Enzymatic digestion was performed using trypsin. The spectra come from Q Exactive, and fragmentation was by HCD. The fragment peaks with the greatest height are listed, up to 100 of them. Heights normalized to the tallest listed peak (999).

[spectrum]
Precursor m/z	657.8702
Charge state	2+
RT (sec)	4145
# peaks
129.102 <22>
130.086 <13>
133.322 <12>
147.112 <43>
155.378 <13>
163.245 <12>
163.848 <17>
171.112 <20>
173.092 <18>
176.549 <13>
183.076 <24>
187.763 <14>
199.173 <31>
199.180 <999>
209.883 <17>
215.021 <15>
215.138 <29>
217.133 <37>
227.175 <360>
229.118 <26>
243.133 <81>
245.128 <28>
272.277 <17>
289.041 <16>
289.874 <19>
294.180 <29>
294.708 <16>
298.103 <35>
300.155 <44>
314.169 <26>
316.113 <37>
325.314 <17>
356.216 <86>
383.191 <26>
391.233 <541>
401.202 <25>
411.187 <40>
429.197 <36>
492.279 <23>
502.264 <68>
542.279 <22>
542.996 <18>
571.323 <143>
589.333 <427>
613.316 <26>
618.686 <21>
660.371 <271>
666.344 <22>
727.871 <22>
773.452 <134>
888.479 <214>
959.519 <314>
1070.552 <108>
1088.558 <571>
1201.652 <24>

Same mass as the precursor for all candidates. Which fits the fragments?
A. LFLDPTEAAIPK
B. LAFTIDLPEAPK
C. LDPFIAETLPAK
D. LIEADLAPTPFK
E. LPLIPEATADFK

LIEADLAPTPFK (D). Matched fragment ions of the b and y series: 2 for A, 3 for B, 3 for C, 14 for D and 3 for E.

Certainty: firm, 99%
Marked peaks:
199.180: a2
1088.558: y10
391.233: y3
589.333: y5
227.175: b2
959.519: y9
660.371: y6
888.479: y8
571.323: y5-H2O
773.452: y7
1070.552: y10-H2O
356.216: b3
243.133: int. IE
300.155: int. ADL
147.112: y1
316.113: int. EAD
217.133: int. PF-CO
429.197: int. IEAD
298.103: int. EAD-H2O
215.138: int. IE-CO
294.180: y2
245.128: int. PF
229.118: int. DL
314.169: int. IEA
1201.652: y11
492.279: y4
542.279: b5
129.102: y1-H2O
130.086: y1-NH3